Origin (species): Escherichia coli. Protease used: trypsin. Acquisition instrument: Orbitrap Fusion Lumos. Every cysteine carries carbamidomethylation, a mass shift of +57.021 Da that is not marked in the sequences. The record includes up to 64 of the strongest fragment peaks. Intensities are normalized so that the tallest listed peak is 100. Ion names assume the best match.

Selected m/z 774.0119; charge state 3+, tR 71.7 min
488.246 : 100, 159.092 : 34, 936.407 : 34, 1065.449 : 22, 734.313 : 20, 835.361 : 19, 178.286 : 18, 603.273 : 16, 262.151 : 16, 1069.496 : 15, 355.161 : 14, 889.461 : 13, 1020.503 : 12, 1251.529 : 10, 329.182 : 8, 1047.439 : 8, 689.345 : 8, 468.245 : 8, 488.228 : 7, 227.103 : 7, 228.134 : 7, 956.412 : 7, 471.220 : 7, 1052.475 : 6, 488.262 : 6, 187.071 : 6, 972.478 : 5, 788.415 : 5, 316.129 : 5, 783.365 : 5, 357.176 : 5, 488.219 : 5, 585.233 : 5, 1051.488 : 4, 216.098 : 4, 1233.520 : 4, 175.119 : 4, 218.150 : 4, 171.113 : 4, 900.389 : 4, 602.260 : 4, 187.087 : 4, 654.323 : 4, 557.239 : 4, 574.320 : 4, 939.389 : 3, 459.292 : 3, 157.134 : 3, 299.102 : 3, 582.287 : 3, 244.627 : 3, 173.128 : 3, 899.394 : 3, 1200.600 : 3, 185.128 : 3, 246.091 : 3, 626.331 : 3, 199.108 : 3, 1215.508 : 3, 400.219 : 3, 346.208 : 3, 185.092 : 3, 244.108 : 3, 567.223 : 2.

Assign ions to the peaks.
159.092: imm W
171.113: b2
175.119: y1
187.071: int GE
199.108: int PE-CO
227.103: int PE
228.134: b3
244.627: y4^2+
246.091: int MN
262.151: y2
316.129: int WE
329.182: a4
355.161: int PEQ
357.176: b4
468.245: int PEQL
471.220: y4-NH3
488.219: b5
488.246: y4
585.233: b6-NH3
602.260: b6
603.273: y5
654.323: int PEQLW
734.313: y6
783.365: int PEQLWE
835.361: y7
936.407: y8
939.389: b9-NH3
956.412: b9
1047.439: y9-H2O
1051.488: b10-H2O
1052.475: b10-NH3
1065.449: y9
1069.496: b10
1233.520: y10-H2O
1251.529: y10

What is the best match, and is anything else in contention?
GLGEMNPEQLWETTMDPESR
ID confidence: secure, 99%
Alternatives: none close

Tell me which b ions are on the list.
b2, b3, b4, b5, b6, b9 and b10.

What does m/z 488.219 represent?
Peak at m/z 488.219, assigned b5: the first 5 residues (GLGEM), charge 1+.

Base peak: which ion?
That peak, m/z 488.246, is y4: the last 4 residues (PESR), charge 1+.